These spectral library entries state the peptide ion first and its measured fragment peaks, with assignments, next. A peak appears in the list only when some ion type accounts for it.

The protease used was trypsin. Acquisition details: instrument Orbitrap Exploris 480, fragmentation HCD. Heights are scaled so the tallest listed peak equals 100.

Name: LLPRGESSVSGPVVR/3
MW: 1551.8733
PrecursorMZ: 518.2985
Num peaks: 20
102.055 4 E immonium
175.119 9 y1
197.128 4 internal-PV
199.180 39 a2
227.175 13 b2
235.657 16 y4 2+
264.168 4 y5 2+
373.255 3 y3
470.308 14 y4
527.332 18 y5
614.365 54 y6
654.853 8 y13-H2O 2+
663.859 100 y13 2+
713.427 3 y7
720.405 5 y14 2+
812.462 3 a8
822.446 12 b8-H2O
840.456 22 b8
911.533 4 a9
939.522 6 b9
Assignment confidence: almost certain